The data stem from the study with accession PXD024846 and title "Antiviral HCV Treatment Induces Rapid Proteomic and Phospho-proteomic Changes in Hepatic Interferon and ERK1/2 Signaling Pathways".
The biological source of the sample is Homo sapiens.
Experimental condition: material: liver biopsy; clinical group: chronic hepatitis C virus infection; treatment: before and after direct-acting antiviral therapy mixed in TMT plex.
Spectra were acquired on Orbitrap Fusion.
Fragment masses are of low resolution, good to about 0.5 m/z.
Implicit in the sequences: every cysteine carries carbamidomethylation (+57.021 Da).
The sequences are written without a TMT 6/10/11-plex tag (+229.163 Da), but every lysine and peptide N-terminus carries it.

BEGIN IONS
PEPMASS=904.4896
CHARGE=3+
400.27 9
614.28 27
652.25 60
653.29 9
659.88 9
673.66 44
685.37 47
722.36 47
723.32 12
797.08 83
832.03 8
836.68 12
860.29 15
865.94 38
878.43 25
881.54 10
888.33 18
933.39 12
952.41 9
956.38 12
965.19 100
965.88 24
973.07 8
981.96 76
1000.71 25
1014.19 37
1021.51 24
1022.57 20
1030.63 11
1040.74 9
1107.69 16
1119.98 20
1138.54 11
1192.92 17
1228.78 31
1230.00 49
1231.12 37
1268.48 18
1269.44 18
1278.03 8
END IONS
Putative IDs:
1. GLTLAPGLS(+79.97)PARPLFGSDFEK (confidence 85%)
2. GLTLAPGLSPARPLFGS(+79.97)DFEK (confidence 15%)
The peaks do not settle the modification site.
Calculated monoisotopic mass: 2710.4501 Da
Precursor mass error: -1.2 ppm
Intensity explained: 57%
Backbone bonds with an ion: 9 of 20
Protein match: Interferon regulatory factor 2-binding protein 1 (IRF2BP1, Q8IU81)
Protein positions: 178-198
Organism: Homo sapiens
Precursor neutral mass: 2710.447 Da
Fragment annotation, assuming the first: b2 (400.27) | b4 (614.28) | y3 (652.25) | y3+i (653.29) | b12-H3PO4²⁺ (673.66) | b5 (685.37) | b12²⁺ (722.36) | y12²⁺ (797.08) | b8 (952.41) | y15-H2O²⁺ (956.38) | y15²⁺ (965.88) | b17²⁺ (973.07) | b18-H3PO4²⁺ (981.96) | y17-H3PO4²⁺ (1000.71) | y16²⁺ (1014.19) | b9-H3PO4 or b18-H2O²⁺ (1021.51) | b18²⁺ (1030.63) | y19-H3PO4²⁺ (1107.69) | b20-H3PO4²⁺ (1119.98) | y9 (1268.48)